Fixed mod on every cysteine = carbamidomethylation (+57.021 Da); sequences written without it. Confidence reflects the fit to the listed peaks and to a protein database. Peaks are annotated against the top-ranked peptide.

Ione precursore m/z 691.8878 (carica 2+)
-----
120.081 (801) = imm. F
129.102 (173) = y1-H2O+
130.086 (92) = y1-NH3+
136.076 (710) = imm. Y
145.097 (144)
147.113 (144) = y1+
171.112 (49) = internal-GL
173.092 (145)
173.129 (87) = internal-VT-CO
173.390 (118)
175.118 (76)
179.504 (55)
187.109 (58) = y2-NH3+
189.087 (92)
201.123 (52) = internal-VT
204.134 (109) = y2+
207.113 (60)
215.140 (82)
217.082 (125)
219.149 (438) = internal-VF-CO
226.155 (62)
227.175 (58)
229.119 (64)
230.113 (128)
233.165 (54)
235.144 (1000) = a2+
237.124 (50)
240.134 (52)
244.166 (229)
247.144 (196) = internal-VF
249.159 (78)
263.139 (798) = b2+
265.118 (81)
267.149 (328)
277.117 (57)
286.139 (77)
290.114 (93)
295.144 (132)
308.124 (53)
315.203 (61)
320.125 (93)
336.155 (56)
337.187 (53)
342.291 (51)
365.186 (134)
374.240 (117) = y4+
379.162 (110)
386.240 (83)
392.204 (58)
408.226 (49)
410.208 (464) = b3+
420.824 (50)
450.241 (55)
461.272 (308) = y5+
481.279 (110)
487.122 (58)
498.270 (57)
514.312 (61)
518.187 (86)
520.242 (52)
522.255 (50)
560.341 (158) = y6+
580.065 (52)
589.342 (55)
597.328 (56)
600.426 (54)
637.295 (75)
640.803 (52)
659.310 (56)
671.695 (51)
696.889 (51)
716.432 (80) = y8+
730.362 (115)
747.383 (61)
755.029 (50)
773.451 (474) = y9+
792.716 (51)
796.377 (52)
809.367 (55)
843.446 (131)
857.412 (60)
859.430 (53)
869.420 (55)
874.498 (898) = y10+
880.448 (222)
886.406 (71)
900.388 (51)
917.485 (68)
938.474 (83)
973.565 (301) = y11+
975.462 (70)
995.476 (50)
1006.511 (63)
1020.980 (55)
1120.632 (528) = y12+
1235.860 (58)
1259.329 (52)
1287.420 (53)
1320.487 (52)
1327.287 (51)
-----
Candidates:
  YVFVTGGVVSGLGK, 0.99
Modified residues: none
Theoretical neutral mass: 1381.7606 Da
Matched intensity: 57%
Cleavages seen: 10 of 13
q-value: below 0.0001
Neutral mass: 1381.761 Da
Stretches of unproven order: Y1-V2, G7-V8, G11-L12

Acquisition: The sample: organism: human gut microbiota; material: fecal microbes (stool). The protein sample was treated with trypsin for digestion. Tandem mass spectra were obtained on Orbitrap Fusion by means of HCD fragmentation.